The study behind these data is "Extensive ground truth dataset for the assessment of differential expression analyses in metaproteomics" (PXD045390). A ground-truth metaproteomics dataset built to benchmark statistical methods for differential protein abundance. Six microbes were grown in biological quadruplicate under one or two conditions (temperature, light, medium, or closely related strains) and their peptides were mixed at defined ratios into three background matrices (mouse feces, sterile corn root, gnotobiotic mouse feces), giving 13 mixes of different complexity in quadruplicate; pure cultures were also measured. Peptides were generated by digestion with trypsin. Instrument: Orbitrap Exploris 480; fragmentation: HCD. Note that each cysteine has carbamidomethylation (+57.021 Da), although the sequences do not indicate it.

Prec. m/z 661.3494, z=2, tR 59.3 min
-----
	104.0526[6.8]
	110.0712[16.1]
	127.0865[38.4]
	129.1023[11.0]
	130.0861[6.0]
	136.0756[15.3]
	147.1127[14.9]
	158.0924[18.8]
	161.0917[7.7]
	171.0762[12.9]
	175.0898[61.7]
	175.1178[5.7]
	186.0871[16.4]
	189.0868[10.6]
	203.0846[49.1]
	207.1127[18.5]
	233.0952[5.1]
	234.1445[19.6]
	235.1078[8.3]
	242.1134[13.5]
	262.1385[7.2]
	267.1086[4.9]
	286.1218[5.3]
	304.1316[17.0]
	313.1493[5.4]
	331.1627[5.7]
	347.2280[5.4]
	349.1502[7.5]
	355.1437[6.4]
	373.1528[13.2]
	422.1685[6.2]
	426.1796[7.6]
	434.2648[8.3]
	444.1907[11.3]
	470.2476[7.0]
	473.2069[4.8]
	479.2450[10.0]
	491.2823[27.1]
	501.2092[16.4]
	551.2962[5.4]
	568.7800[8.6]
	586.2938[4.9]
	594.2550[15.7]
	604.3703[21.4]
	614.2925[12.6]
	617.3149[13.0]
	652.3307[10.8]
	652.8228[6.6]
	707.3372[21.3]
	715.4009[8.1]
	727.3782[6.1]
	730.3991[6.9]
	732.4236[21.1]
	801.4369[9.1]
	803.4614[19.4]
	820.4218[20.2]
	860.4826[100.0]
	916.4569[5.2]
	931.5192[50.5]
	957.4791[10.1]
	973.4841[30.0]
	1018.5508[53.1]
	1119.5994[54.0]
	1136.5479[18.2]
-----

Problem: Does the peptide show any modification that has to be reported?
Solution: No, none.

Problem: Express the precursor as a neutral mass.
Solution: The neutral mass is 1320.684 Da, from (m/z − 1.00728) × 2.

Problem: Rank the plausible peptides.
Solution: AMTSAGAQLGSISK, probability 0.90

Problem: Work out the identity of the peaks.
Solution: Imm-M 104.0526, y1-H2O 129.1023, y1-NH3 130.0861, y1 147.1127, internal-TS-CO 161.0917, internal-TS-H2O 171.0762, a2 175.0898, internal-TS 189.0868, b2 203.0846, internal-MT 233.0952, y2 234.1445, b3-H2O 286.1218, b3 304.1316, y3 347.2280, b4-H2O 373.1528, y4 434.2648, b5-H2O 444.1907, y5 491.2823, b6-H2O 501.2092, y12-H2O(2+) 551.2962, y6 604.3703, y13-NH3(2+) 617.3149, precursor-H2O(2+) 652.3307, precursor-NH3(2+) 652.8228, y7-NH3 715.4009, y7 732.4236, y8 803.4614, y9 860.4826, y10 931.5192, y11 1018.5508, y12 1119.5994
Probable second peptide in the scan: SFEHLITACDK, charge 2, m/z 660.82; its peaks: b2 235.1078, y2 262.1385, y3 422.1685, y5 594.2550, b5 614.2925, y6 707.3372, b6 727.3782, y7 820.4218, y8 957.4791